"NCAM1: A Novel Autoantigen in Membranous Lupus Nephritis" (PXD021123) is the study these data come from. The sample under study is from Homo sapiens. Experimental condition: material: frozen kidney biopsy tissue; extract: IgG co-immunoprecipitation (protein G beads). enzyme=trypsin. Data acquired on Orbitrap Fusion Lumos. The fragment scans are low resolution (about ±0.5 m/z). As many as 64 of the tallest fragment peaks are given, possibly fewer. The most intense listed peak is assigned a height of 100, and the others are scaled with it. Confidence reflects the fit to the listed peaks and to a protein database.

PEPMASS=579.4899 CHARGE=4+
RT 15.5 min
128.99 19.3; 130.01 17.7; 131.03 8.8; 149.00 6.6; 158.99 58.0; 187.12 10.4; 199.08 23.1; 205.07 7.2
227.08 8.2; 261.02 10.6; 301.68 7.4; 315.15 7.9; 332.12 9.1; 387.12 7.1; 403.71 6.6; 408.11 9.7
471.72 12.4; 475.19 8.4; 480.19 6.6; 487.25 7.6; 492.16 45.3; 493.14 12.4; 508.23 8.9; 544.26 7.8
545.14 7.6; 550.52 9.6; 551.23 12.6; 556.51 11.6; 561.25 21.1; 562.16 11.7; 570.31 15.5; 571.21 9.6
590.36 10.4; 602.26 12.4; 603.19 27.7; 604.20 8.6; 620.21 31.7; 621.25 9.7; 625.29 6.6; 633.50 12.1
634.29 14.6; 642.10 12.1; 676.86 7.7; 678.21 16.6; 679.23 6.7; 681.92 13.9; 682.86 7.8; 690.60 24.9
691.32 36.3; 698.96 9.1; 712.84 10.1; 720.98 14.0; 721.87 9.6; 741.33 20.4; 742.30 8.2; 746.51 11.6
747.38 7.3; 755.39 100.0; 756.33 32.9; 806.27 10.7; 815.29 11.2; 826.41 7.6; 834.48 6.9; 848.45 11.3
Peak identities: 158.99 (immonium W) | 199.08 (a2) | 227.08 (b2) | 261.02 (y2) | 315.15 (y3-NH3) | 332.12 (y3) | 387.12 (b3) | 403.71 (y6++) | 475.19 (y4-NH3) | 492.16 (y4) | 493.14 (y4 iso1) | 590.36 (b9++) | 602.26 (y5-H2O or a5) | 620.21 (y5) | 621.25 (y5 iso1) | 681.92 (b11-H2O++) | 746.51 (b12-H2O++) | 755.39 (b12++) | 806.27 (y6) | 834.48 (y13-H2O++) | 848.45 (b13++)
ID: LLC(cam)ENHHC(cam)DSNEWQC(cam)ANK
Estimated confidence: confident, 99%
Competing matches: none in contention
Modified residues: carbamidomethylation on C3, carbamidomethylation on C8 and carbamidomethylation on C15
Elemental formula: C93H139N31O33S3
Mass error: -0.4 ppm
Backbone bonds with an ion: 8 of 17
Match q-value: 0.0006
Taxon: Homo sapiens
Neutral mass: 2313.930 Da
Order not fixed by the main ion series: E4-D9, S10-E12, N17-K18